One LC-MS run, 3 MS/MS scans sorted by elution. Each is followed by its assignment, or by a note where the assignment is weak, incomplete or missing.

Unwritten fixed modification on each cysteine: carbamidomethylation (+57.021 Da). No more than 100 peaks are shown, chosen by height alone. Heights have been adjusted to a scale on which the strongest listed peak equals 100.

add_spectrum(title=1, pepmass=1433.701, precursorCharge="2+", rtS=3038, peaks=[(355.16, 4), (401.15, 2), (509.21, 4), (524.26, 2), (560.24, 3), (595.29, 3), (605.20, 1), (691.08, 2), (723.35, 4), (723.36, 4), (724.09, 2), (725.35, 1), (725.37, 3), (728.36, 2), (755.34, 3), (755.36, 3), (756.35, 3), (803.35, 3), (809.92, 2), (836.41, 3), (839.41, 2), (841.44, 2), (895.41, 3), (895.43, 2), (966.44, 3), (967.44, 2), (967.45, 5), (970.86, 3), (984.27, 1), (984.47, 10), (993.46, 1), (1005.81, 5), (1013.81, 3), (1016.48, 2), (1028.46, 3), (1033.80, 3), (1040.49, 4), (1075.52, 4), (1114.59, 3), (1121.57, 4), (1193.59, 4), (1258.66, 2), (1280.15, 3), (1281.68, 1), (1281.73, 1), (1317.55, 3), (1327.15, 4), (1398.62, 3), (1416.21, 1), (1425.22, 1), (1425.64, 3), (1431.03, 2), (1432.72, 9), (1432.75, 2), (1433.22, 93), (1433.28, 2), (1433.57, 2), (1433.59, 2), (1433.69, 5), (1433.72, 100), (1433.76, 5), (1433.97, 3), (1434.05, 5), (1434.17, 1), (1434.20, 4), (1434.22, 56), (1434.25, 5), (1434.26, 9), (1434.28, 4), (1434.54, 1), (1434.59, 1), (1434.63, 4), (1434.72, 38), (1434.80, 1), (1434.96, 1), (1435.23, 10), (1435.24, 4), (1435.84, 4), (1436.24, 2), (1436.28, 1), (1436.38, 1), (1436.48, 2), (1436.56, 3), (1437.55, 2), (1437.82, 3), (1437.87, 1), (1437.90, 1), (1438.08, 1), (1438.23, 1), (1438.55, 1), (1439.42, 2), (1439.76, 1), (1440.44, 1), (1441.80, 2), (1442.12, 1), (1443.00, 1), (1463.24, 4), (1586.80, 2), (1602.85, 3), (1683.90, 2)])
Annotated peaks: none
Best hit: unassigned
Measured neutral mass: 2865.387 Da

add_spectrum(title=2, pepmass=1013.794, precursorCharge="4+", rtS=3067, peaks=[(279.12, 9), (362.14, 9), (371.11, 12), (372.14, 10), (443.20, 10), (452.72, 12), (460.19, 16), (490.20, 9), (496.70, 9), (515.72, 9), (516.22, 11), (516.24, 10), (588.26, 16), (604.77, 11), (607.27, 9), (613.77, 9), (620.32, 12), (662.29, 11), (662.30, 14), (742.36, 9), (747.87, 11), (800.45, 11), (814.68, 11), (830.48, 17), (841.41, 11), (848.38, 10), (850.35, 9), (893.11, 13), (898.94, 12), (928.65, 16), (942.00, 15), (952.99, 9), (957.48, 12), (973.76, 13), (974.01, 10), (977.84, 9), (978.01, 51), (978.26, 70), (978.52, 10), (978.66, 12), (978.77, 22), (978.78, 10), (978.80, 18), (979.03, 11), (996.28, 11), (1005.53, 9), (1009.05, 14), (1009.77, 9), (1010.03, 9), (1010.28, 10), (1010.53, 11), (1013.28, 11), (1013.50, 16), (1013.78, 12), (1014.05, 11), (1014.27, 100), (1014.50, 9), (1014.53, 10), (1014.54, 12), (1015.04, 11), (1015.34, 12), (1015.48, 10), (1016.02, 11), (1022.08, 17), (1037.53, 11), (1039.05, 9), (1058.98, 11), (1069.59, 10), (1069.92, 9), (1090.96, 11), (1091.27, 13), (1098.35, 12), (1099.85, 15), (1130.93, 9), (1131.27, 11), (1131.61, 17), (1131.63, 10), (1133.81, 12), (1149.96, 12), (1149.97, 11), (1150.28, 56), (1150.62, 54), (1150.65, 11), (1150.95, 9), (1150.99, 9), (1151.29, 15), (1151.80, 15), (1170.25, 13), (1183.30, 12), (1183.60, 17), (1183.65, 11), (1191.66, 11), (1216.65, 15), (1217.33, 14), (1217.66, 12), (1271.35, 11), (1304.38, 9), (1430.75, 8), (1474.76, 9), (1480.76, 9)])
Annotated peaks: y3 +KSK 362.14, y5 +IL 588.26, y8 +GGQ 830.48, y19++ 978.26, y20++ +S 1022.08, y22++ +KK 1150.62, b7 662.30, b9 +GE 848.38, b19++ 1005.53, b11 or b21++ 1098.35
Best hit: GSPYTVGGEYSTTLQDPKKSVITVGIETALEGGQILKSK - 90%
Bonds covered: 8 of 38
Measured neutral mass: 4051.147 Da
Order not fixed by the main ion series: G1-G7, G8-E9, Y10-P17, V21-E31, G32-Q34, K37-K39

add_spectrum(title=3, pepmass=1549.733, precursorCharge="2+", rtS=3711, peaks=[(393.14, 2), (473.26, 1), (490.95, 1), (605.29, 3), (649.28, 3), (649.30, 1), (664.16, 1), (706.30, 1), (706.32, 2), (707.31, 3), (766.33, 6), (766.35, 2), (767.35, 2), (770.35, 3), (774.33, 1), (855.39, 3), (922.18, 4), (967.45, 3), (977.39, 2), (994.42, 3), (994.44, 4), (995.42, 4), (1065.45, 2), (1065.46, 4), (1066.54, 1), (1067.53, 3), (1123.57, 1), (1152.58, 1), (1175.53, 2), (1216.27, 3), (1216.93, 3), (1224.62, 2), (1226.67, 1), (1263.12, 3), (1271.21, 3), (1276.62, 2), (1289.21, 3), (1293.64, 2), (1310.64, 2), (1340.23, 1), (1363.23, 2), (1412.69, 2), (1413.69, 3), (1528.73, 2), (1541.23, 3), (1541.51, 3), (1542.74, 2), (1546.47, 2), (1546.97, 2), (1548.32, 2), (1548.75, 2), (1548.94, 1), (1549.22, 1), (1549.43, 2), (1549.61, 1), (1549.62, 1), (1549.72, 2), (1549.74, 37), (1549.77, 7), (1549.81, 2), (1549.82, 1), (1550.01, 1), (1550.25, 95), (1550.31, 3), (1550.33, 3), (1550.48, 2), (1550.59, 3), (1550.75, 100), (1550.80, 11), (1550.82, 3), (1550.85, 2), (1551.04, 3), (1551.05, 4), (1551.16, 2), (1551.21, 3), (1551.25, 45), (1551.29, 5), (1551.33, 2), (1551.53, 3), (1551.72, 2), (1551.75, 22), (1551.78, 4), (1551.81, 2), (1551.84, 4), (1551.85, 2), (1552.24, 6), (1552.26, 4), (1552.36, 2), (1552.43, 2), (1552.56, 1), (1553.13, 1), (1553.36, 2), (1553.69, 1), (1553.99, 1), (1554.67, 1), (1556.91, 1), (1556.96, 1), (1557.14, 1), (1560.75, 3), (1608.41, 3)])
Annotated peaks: y7 706.32, y10 +SSN 994.44, y21++ 1123.57, b6 766.33, b10 1152.58, b12 +AS 1310.64, y10-NH3 977.39, b12-NH3 1293.64, b14-H2O 1553.69
Best hit: M(ox)QPFFVSLVSASNFWLYASSNGGLSCGR - 80%
Measured neutral mass: 3097.451 Da

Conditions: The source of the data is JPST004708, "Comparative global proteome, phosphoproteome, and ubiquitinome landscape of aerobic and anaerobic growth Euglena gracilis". The sample material stems from Euglena gracilis. The sample: strain: NIES-48; material: cells; treatment: aerobic; medium: nitrogen-free modified Cramer-Myers medium pH 3.5; extract: K-epsilon-GG ubiquitin remnant peptide enrichment; method: timsTOF HT, 60 min gradient, DDA. The peptides result from digestion with trypsin. Fragments were measured at unit resolution, so match them within 0.5 m/z.